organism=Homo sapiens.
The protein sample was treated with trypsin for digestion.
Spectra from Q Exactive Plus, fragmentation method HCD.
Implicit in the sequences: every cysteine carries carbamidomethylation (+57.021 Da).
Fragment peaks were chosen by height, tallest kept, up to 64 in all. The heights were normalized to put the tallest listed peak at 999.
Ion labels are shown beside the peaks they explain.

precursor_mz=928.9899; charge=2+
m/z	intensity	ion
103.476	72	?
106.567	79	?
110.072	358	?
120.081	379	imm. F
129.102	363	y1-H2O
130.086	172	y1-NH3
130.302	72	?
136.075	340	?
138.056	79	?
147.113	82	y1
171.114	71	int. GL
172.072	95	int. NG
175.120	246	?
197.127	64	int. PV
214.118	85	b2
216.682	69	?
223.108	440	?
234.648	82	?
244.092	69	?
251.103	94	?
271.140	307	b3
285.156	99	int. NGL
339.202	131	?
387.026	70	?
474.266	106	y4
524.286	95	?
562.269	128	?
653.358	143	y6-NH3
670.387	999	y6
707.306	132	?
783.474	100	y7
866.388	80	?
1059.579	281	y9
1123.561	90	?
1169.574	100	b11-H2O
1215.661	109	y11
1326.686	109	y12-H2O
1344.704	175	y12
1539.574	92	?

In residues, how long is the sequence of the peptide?
Residue count: 17.

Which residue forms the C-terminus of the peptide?
Lysine, symbol K.

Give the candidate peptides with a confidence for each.
VNGLEEGVEFLPVNNVK
Confidence in the match: 0.99

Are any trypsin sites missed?
The peptide contains none.

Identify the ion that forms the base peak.
The identity of the m/z 670.387 peak is y6: the last 6 residues (PVNNVK), charge 1+.

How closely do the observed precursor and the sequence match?
That is an error of -1.5 ppm, since the calculated m/z is 928.9913.